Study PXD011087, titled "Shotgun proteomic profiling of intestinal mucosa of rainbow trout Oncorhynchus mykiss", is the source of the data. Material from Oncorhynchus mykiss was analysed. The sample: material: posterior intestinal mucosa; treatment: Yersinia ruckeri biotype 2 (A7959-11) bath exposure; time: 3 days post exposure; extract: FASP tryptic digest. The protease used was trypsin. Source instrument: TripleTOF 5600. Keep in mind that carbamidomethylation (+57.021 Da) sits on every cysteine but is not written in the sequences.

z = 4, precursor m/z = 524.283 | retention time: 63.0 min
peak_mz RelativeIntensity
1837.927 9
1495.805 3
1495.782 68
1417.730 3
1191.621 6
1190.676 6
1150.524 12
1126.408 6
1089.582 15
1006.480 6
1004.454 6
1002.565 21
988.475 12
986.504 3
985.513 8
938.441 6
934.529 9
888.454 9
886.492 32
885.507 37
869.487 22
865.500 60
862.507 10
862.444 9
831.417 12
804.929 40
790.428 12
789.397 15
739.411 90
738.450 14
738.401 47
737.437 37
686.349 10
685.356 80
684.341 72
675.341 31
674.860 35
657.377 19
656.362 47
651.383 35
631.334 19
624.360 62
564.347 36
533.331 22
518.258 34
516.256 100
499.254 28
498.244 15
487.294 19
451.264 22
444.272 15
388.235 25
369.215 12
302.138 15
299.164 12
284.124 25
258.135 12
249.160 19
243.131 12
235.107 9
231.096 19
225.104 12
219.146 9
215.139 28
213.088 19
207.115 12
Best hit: ALATEIFSATSHQLHVNVR
Match confidence: very strong, 99%
Calculated monoisotopic mass: 2093.1018 Da
Backbone bonds with an ion: 11 of 18
Taxon: Oncorhynchus mykiss
Measured neutral mass: 2093.103 Da
Residues whose order the peaks leave open: A1-E5, A9-T10, N17-R19
Ions assigned:
mz,ion
388.235,y3 +NVR
487.294,y4 +V
624.360,y5 +H
737.437,y6 +L
865.500,y7 +Q
1002.565,y8 +H
1089.582,y9 +S
631.334,y11(2+) +AT
674.860,y12(2+) +S
1495.782,y13 +F
499.254,y13(3+)
804.929,y14(2+) +I
985.513,y8-17
Likely co-fragmented peptide: RIMDPAFSSLYLR, 3+, precursor 523.62. Ions: y3 451.264, b4 516.256, y4 564.347, y5 651.383, b7 831.417